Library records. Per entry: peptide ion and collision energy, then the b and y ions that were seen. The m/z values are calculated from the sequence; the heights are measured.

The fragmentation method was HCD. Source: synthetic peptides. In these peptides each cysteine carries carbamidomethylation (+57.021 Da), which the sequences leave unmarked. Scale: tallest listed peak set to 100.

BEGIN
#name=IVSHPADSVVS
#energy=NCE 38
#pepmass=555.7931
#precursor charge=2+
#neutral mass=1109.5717
|| idx || Ion m/z || I || assignment ||
|| 1 || 1005.54 || 2 || b10 ||
|| 2 || 906.47 || 38 || b9 ||
|| 3 || 807.40 || 100 || b8 ||
|| 4 || 720.37 || 39 || b7 ||
|| 5 || 605.34 || 10 || b6 ||
|| 6 || 534.30 || 4 || b5 ||
|| 7 || 437.25 || 89 || b4 ||
|| 8 || 404.20 || 6 || b8^2 ||
|| 9 || 360.69 || 3 || b7^2 ||
|| 10 || 300.19 || 3 || b3 ||
|| 11 || 213.16 || 12 || b2 ||
|| 12 || 205.12 || 65 || y2 ||
|| 13 || 106.05 || 34 || y1 ||
END

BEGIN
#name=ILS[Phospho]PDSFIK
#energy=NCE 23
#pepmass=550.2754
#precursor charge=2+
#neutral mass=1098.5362
|| idx || Ion m/z || I || assignment ||
|| 1 || 986.46 || 22 || y8 ||
|| 2 || 953.44 || 1 || b8 ||
|| 3 || 873.38 || 100 || y7 ||
|| 4 || 840.35 || 1 || b7 ||
|| 5 || 706.38 || 57 || y6 ||
|| 6 || 609.32 || 6 || y5 ||
|| 7 || 606.25 || 4 || b5 ||
|| 8 || 494.30 || 5 || y4 ||
|| 9 || 493.73 || 39 || y8^2 ||
|| 10 || 437.19 || 3 || y7^2 ||
|| 11 || 407.27 || 2 || y3 ||
|| 12 || 394.17 || 33 || b3 ||
|| 13 || 353.69 || 1 || y6^2 ||
|| 14 || 260.20 || 3 || y2 ||
|| 15 || 227.18 || 56 || b2 ||
|| 16 || 147.11 || 11 || y1 ||
END

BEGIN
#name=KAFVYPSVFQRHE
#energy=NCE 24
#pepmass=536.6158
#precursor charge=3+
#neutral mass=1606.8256
|| idx || Ion m/z || I || assignment ||
|| 1 || 1162.56 || 2 || y9 ||
|| 2 || 999.50 || 22 || y8 ||
|| 3 || 902.45 || 9 || y7 ||
|| 4 || 892.49 || 14 || b8 ||
|| 5 || 815.42 || 8 || y6 ||
|| 6 || 793.42 || 16 || b7 ||
|| 7 || 740.37 || 100 || y12^2 ||
|| 8 || 730.89 || 16 || b12^2 ||
|| 9 || 716.35 || 48 || y5 ||
|| 10 || 704.85 || 81 || y11^2 ||
|| 11 || 662.36 || 5 || b11^2 ||
|| 12 || 631.32 || 28 || y10^2 ||
|| 13 || 609.34 || 24 || b5 ||
|| 14 || 584.31 || 2 || b10^2 ||
|| 15 || 581.79 || 47 || y9^2 ||
|| 16 || 569.28 || 25 || y4 ||
|| 17 || 520.28 || 2 || b9^2 ||
|| 18 || 500.25 || 51 || y8^2 ||
|| 19 || 446.75 || 2 || b8^2 ||
|| 20 || 446.28 || 13 || b4 ||
|| 21 || 441.22 || 9 || y3 ||
|| 22 || 408.21 || 10 || y6^2 ||
|| 23 || 397.22 || 5 || b7^2 ||
|| 24 || 358.68 || 30 || y5^2 ||
|| 25 || 353.70 || 5 || b6^2 ||
|| 26 || 347.21 || 4 || b3 ||
|| 27 || 285.12 || 4 || y2 ||
|| 28 || 200.14 || 13 || b2 ||
|| 29 || 148.06 || 20 || y1 ||
END

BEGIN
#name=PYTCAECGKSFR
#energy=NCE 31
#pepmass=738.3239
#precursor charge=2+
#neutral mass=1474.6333
|| idx || Ion m/z || I || assignment ||
|| 1 || 1378.59 || 22 || y11 ||
|| 2 || 1215.52 || 100 || y10 ||
|| 3 || 1154.46 || 3 || b10 ||
|| 4 || 1114.48 || 69 || y9 ||
|| 5 || 1067.43 || 2 || b9 ||
|| 6 || 954.45 || 59 || y8 ||
|| 7 || 883.41 || 48 || y7 ||
|| 8 || 882.31 || 3 || b7 ||
|| 9 || 754.37 || 50 || y6 ||
|| 10 || 722.28 || 8 || b6 ||
|| 11 || 689.80 || 47 || y11^2 ||
|| 12 || 608.27 || 73 || y10^2 ||
|| 13 || 594.34 || 21 || y5 ||
|| 14 || 593.24 || 7 || b5 ||
|| 15 || 557.74 || 22 || y9^2 ||
|| 16 || 537.31 || 7 || y4 ||
|| 17 || 522.20 || 9 || b4 ||
|| 18 || 477.73 || 3 || y8^2 ||
|| 19 || 409.22 || 25 || y3 ||
|| 20 || 362.17 || 36 || b3 ||
|| 21 || 322.19 || 7 || y2 ||
|| 22 || 261.12 || 72 || b2 ||
|| 23 || 175.12 || 16 || y1 ||
END

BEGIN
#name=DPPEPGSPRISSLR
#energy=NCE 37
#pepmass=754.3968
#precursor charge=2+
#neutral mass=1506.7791
|| idx || Ion m/z || I || assignment ||
|| 1 || 1069.61 || 3 || y10 ||
|| 2 || 696.88 || 100 || y13^2 ||
|| 3 || 648.36 || 12 || y12^2 ||
|| 4 || 599.83 || 3 || y11^2 ||
|| 5 || 575.35 || 1 || y5 ||
|| 6 || 535.31 || 26 || y10^2 ||
|| 7 || 310.14 || 1 || b3 ||
|| 8 || 175.12 || 7 || y1 ||
END

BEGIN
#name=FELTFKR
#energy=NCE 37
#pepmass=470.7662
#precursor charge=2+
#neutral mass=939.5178
|| idx || Ion m/z || I || assignment ||
|| 1 || 793.46 || 39 || y6 ||
|| 2 || 664.41 || 100 || y5 ||
|| 3 || 551.33 || 74 || y4 ||
|| 4 || 450.28 || 30 || y3 ||
|| 5 || 397.23 || 2 || y6^2 ||
|| 6 || 390.20 || 1 || b3 ||
|| 7 || 332.71 || 6 || y5^2 ||
|| 8 || 303.21 || 12 || y2 ||
|| 9 || 277.12 || 48 || b2 ||
|| 10 || 276.17 || 17 || y4^2 ||
|| 11 || 175.12 || 62 || y1 ||
END

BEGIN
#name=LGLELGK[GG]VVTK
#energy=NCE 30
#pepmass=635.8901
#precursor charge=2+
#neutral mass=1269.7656
|| idx || Ion m/z || I || assignment ||
|| 1 || 1157.69 || 13 || y10 ||
|| 2 || 1124.67 || 2 || b10 ||
|| 3 || 1100.67 || 6 || y9 ||
|| 4 || 1023.62 || 6 || b9 ||
|| 5 || 987.58 || 47 || y8 ||
|| 6 || 924.55 || 5 || b8 ||
|| 7 || 858.54 || 73 || y7 ||
|| 8 || 825.48 || 4 || b7 ||
|| 9 || 745.46 || 100 || y6 ||
|| 10 || 688.44 || 12 || y5 ||
|| 11 || 583.34 || 1 || b6 ||
|| 12 || 579.35 || 16 || y10^2 ||
|| 13 || 550.84 || 14 || y9^2 ||
|| 14 || 526.32 || 7 || b5 ||
|| 15 || 512.31 || 4 || b9^2 ||
|| 16 || 494.30 || 6 || y8^2 ||
|| 17 || 446.30 || 14 || y4 ||
|| 18 || 429.77 || 7 || y7^2 ||
|| 19 || 413.24 || 35 || b4 ||
|| 20 || 347.23 || 14 || y3 ||
|| 21 || 284.20 || 22 || b3 ||
|| 22 || 248.16 || 23 || y2 ||
|| 23 || 171.11 || 20 || b2 ||
|| 24 || 147.11 || 11 || y1 ||
END

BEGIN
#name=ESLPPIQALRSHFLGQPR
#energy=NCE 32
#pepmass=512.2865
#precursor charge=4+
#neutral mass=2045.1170
|| idx || Ion m/z || I || assignment ||
|| 1 || 858.99 || 2 || y15^2 ||
|| 2 || 810.46 || 23 || y14^2 ||
|| 3 || 761.93 || 12 || y13^2 ||
|| 4 || 717.40 || 3 || y6 ||
|| 5 || 705.39 || 29 || y12^2 ||
|| 6 || 641.36 || 10 || y11^2 ||
|| 7 || 605.84 || 2 || y10^2 ||
|| 8 || 572.99 || 100 || y15^3 ||
|| 9 || 570.34 || 9 || y5 ||
|| 10 || 549.30 || 1 || y9^2 ||
|| 11 || 540.64 || 35 || y14^3 ||
|| 12 || 508.29 || 3 || y13^3 ||
|| 13 || 457.25 || 13 || y4 ||
|| 14 || 272.17 || 2 || y2 ||
|| 15 || 217.08 || 4 || b2 ||
END

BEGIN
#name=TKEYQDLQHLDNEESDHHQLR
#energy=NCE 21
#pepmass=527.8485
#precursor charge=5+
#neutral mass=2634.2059
|| idx || Ion m/z || I || assignment ||
|| 1 || 807.87 || 14 || b13^2 ||
|| 2 || 743.35 || 29 || b12^2 ||
|| 3 || 662.64 || 100 || y16^3 ||
|| 4 || 624.30 || 29 || y15^3 ||
|| 5 || 522.26 || 43 || b4 ||
|| 6 || 511.24 || 57 || y8^2 ||
|| 7 || 446.72 || 57 || y7^2 ||
|| 8 || 383.17 || 14 || b6^2 ||
|| 9 || 345.69 || 14 || y5^2 ||
END

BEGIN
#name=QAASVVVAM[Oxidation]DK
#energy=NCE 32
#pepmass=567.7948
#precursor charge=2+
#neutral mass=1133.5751
|| idx || Ion m/z || I || assignment ||
|| 1 || 1006.52 || 8 || y10 ||
|| 2 || 988.48 || 1 || b10 ||
|| 3 || 935.49 || 38 || y9 ||
|| 4 || 864.45 || 31 || y8 ||
|| 5 || 777.42 || 26 || y7 ||
|| 6 || 678.35 || 100 || y6 ||
|| 7 || 579.28 || 74 || y5 ||
|| 8 || 556.31 || 1 || b6 ||
|| 9 || 480.21 || 64 || y4 ||
|| 10 || 457.24 || 2 || b5 ||
|| 11 || 409.18 || 23 || y3 ||
|| 12 || 358.17 || 4 || b4 ||
|| 13 || 339.68 || 2 || y6^2 ||
|| 14 || 271.14 || 20 || b3 ||
|| 15 || 262.14 || 16 || y2 ||
|| 16 || 200.10 || 33 || b2 ||
|| 17 || 147.11 || 9 || y1 ||
END